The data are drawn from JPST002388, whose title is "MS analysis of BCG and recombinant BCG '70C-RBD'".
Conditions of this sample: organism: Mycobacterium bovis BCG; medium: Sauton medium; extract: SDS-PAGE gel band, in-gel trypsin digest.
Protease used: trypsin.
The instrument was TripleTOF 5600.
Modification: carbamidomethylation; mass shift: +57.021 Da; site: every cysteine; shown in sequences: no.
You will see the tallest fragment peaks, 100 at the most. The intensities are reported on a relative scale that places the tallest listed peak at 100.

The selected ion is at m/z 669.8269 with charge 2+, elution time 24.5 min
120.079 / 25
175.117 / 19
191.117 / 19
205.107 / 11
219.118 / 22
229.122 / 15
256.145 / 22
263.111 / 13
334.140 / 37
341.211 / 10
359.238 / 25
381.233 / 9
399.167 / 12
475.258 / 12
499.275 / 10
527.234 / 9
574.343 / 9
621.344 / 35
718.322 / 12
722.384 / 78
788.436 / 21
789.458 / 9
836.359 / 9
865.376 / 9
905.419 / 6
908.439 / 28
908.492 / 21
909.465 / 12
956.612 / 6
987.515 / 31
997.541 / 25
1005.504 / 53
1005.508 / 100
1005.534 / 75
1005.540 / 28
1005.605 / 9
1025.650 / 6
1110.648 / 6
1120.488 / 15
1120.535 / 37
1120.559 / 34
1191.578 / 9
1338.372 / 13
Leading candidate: FADPWTFDLAR (99%)
PTMs: none | Theoretical neutral mass: 1337.6404 Da | Error: -0.9 ppm | Matched intensity: 53% | Bond coverage: 9 of 10 | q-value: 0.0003
Ion assignments: y1 = 175.117, y3 = 359.238, y5 = 621.344, y6 = 722.384, y7 = 908.439, y8 = 1005.508, y9 = 1120.535, y10 = 1191.578, b2 = 219.118, b3 = 334.140, b6 = 718.322, b7 = 865.376, y2-17 = 229.122, y8-18 = 987.515, a2 = 191.117, DPW internal = 399.167, imm. F = 120.079